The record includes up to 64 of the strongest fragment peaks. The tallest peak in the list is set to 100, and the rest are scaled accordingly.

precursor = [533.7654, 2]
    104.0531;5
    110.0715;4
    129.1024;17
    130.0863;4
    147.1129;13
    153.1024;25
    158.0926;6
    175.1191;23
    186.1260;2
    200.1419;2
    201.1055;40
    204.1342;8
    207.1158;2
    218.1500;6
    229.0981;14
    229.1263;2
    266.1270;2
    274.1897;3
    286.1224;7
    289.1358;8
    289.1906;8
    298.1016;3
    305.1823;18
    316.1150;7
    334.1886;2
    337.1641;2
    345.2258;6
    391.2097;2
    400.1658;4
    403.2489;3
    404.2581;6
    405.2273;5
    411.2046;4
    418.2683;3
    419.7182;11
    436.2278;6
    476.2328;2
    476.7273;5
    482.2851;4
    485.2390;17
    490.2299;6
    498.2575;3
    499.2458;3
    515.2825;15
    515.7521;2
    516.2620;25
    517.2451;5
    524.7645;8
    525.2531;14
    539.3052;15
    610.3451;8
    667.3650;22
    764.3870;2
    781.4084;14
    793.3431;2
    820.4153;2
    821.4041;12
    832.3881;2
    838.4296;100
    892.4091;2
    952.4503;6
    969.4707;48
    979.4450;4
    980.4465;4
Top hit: PMGNGAGHAVR
Chance of being right: 0.99
PTMs: none
Elemental formula: C43H71N17O13S
Theoretical neutral mass: 1065.5138 Da
Error: +2.3 ppm
Cleavages seen: 10 of 10
Residues whose order the peaks leave open: none
Annotated peaks:
m/z 838.4296: y9
m/z 969.4707: y10
m/z 201.1055: a2
m/z 175.1191: y1
m/z 667.3650: y7
m/z 485.2390: y10^2
m/z 539.3052: y5
m/z 525.2531: prec-17^2
m/z 229.0981: b2
m/z 781.4084: y8
m/z 821.4041: y9-17
m/z 419.7182: y9^2
m/z 610.3451: y6
m/z 524.7645: prec-18^2
m/z 286.1224: b3
m/z 952.4503: y10-17
m/z 345.2258: y3
m/z 158.0926: y1-17
m/z 104.0531: imm. M
m/z 476.7273: y10-17^2
m/z 482.2851: y4
m/z 411.2046: y9-17^2
m/z 400.1658: b4
m/z 110.0715: imm. H
m/z 274.1897: y2
m/z 391.2097: y8^2
m/z 892.4091: b10
m/z 793.3431: b9
m/z 334.1886: y7^2
m/z 337.1641: int. AGHA
m/z 764.3870: y8-17
m/z 266.1270: int. AGH

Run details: Species in the dataset: Nitratidesulfovibrio vulgaris str. Hildenborough and Methanococcus maripaludis S2. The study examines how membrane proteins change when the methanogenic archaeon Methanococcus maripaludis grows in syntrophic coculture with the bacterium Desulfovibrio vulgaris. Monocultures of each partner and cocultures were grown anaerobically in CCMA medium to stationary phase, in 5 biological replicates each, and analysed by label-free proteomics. Digestion of the proteins employed trypsin. Data were collected with HCD fragmentation on Orbitrap Exploris 480.